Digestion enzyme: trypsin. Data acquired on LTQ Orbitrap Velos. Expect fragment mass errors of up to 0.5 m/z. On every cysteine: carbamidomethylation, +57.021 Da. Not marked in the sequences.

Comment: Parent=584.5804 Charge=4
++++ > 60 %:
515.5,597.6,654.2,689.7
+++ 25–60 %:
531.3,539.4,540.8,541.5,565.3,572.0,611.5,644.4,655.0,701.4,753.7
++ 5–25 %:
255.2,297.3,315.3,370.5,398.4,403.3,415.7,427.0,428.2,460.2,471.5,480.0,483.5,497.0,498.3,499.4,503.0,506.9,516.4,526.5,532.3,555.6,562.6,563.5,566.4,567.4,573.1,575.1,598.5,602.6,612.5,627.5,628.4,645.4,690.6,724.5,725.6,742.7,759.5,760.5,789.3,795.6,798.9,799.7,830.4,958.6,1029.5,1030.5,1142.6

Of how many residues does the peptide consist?
Peptide length = 21 residues.

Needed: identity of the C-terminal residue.
R (arginine).

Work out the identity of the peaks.
370.5 [y6++] | 427.0 [y7++] | 483.5 [y8++] | 540.8 [y9++] | 597.6 [y10++] | 654.2 [y11++] | 689.7 [y12++] | 460.2 [y12+++] | 753.7 [y13++] | 503.0 [y13+++] | 789.3 [y14++] | 526.5 [y14+++] | 602.6 [y16+++] | 701.4 [y19+++] | 403.3 [b4+] | 531.3 [b5+] | 644.4 [b6+] | 759.5 [b7+] | 830.4 [b8+] | 958.6 [b9+] | 1029.5 [b10+] | 515.5 [b10++] | 1142.6 [b11+] | 572.0 [b11++] | 628.4 [b12++] | 742.7 [b14++] | 798.9 [b15++] | 255.2 [y2-NH3+] | 627.5 [b6-NH3+] | 532.3 [b5+ isotope] | 645.4 [b6+ isotope] | 760.5 [b7+ isotope] | 1030.5 [b10+ isotope]

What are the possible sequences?
FSPAQLDAQALIDLLRPLTPR
ID confidence: 99%

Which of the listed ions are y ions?
y6, y7, y8, y9, y10, y11, y12, y13, y14, y16 and y19.